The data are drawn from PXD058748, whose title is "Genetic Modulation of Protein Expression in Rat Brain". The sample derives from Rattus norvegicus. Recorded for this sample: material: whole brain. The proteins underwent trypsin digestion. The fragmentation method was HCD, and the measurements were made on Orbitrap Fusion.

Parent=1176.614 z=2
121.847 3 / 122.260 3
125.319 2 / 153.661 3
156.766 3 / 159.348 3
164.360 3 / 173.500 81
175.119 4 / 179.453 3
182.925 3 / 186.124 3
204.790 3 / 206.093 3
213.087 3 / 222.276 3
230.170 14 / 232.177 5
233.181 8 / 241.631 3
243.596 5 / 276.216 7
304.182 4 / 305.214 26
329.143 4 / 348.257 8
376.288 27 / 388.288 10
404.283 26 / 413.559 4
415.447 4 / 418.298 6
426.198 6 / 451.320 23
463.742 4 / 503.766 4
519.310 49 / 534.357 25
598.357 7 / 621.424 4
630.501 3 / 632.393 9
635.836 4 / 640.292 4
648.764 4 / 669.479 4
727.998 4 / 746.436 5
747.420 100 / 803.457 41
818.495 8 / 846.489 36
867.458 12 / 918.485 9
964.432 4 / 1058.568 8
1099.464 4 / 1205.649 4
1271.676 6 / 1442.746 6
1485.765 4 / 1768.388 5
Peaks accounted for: 451.320 [y1], 598.357 [y2], 867.458 [y5], 404.283 [b1], 519.310 [b2], 632.393 [b3], 747.420 [b4], 846.489 [b5], 1058.568 [b7], 1271.676 [b9], 1485.765 [b11], 534.357 [y2-CH4SO], 746.436 [y4-CH4SO], 803.457 [y5-CH4SO], 918.485 [y6-CH4SO], 1442.746 [y11-CH4SO], 376.288 [a1], 818.495 [a5], 213.087 [int. PD], 329.143 [int. DVN], 426.198 [int. PDVN], 640.292 [int. PDVNVD], 305.214 [whole tag]
Ranked matches:
#1 (tmtpro)-VDIDVPDVNVDGPDM(ox)K(tmtpro) [0.99]
Modifications: a TMTpro tag on the N-terminus, oxidation on M15 and a TMTpro tag on K16
Elemental formula: C89[13C]14H168N20[15N]4O35S
Calculated mass: 2351.2176 Da
Bonds covered: 10 of 15
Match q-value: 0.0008
From protein: AHNAK nucleoprotein (Ahnak, A0ABK0LFP9)
Taxon: Rattus norvegicus